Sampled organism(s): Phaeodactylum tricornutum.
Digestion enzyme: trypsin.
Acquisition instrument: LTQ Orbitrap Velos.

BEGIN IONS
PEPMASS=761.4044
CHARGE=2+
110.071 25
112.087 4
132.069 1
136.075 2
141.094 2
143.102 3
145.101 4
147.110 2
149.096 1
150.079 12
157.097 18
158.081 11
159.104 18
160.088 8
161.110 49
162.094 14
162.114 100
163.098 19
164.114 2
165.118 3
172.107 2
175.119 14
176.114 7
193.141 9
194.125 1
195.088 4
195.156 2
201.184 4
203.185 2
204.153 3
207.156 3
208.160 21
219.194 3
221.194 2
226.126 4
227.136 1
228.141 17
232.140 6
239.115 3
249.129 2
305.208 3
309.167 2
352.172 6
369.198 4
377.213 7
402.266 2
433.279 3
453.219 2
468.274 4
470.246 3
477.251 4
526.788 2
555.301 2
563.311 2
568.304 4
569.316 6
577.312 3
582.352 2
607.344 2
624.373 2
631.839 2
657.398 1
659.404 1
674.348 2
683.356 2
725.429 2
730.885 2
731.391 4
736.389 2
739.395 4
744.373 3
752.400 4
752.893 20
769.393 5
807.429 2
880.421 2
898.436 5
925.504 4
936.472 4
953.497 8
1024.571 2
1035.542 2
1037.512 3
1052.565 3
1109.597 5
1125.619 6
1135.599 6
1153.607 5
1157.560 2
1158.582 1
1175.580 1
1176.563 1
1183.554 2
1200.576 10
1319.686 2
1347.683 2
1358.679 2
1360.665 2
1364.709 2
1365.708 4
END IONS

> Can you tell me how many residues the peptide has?
A total of 10 residues.

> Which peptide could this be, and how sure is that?
(+304.21)-YREAEVTHGR [secure]

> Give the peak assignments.
110.071 Imm-H | 752.893 precursor-NH3^2 | 175.119 y1 | 953.497 b5 | 352.172 y3-NH3 | 569.316 y5 | 232.140 y2 | 1135.599 b7-H2O | 1125.619 a7 | 898.436 y8 | 1153.607 b7 | 769.393 y7 | 936.472 b5-NH3 | 468.274 b1 | 752.400 precursor-H2O^2 | 369.198 y3 | 112.087 Imm-R-NH3 | 477.251 b5^2 | 568.304 b7-H2O^2 | 925.504 a5 | 470.246 y4 | 577.312 b7^2 | 1052.565 b6 | 1037.512 y9-NH3 | 1024.571 a6 | 1035.542 b6-NH3 | 526.788 b6^2 | 624.373 b2 | 1347.683 b9 | 736.389 b3-NH3 | 807.429 b4-NH3 | 453.219 y4-NH3 | 674.348 b9^2 | 880.421 y8-H2O | 725.429 a3 | 136.075 Imm-Y | 607.344 b2-NH3